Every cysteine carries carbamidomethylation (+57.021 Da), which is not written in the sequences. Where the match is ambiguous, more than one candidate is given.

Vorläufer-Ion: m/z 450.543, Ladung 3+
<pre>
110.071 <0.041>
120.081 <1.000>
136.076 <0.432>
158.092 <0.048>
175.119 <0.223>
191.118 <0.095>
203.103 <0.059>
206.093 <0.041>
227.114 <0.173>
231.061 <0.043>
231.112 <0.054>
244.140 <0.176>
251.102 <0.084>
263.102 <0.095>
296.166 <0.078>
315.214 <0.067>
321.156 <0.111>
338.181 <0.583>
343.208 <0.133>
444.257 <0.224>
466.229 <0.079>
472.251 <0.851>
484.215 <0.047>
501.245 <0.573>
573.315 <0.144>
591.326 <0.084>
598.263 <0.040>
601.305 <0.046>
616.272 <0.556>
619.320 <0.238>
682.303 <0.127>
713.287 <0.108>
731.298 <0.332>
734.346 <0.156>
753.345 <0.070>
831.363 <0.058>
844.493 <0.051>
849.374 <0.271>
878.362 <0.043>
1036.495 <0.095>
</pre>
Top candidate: SRVEFDDYYR
Reliability: 99%
Formula: C60H84N16O20 | Theoretical neutral mass: 1348.6048 Da | Explained intensity: 87% | Source protein: DUF8035 domain-containing protein (SMACR_01312, A0A8S8ZXL7) | Protein positions: 5-14 | Organism: Sordaria macrospora
Assignments:
175.12: y(1)
338.18: y(2)
501.25: y(3)
616.27: y(4)
731.30: y(5)
878.36: y(6)
244.14: b(2)
343.21: b(3)
472.25: b(4)
619.32: b(5)
734.35: b(6)
849.37: b(7)
158.09: y(1)-NH3
321.16: y(2)-NH3
484.22: y(3)-NH3
598.26: y(4)-H2O
713.29: y(5)-H2O
227.11: b(2)-NH3
601.31: b(5)-H2O
831.36: b(7)-H2O
315.21: a(3)
444.26: a(4)
591.33: a(5)
231.06: int DD
263.10: int FD
120.08: immonium F
136.08: immonium Y

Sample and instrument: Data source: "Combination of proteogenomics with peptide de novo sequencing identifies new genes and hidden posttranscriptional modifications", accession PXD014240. Source organism: Sordaria macrospora. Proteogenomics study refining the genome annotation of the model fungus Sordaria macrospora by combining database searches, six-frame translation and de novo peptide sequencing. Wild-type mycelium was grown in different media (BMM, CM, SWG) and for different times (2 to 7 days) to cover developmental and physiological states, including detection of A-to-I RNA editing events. The sample: strain: R19027 (wild type); genotype: wild type; genome: PRJNA391581; material: mycelium; time: 7 days; medium: BMM liquid medium; method: trypsin digestion, pH 8. Proteins were subjected to digestion with trypsin.